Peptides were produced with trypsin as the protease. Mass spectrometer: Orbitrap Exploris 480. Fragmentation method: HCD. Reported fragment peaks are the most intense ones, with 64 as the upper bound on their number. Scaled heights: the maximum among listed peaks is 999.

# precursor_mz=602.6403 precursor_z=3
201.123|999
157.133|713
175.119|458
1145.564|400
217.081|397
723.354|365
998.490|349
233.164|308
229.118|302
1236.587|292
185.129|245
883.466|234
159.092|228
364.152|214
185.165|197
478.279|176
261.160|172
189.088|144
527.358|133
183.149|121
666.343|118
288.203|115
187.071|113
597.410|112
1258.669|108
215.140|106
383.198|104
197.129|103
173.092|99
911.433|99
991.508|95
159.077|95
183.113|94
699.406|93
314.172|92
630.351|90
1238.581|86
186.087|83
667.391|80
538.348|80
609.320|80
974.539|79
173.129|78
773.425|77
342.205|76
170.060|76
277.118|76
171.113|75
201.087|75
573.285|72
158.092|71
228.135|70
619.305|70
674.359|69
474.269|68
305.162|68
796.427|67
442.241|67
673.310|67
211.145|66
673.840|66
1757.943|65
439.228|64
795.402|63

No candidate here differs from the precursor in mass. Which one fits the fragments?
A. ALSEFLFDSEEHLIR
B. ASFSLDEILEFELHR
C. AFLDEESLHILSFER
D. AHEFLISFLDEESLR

Choose A, ALSEFLFDSEEHLIR.

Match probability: 0.99
Explained peaks:
m/z 157.133: a(2)
m/z 158.092: y(1)-NH3
m/z 175.119: y(1)
m/z 185.129: b(2)
m/z 261.160: y(4)-NH3²⁺
m/z 288.203: y(2)
m/z 364.152: internal SEF
m/z 383.198: b(4)-H2O
m/z 442.241: y(7)²⁺
m/z 538.348: y(4)
m/z 573.285: y(9)²⁺
m/z 667.391: y(5)
m/z 796.427: y(6)
m/z 883.466: y(7)
m/z 998.490: y(8)
m/z 1145.564: y(9)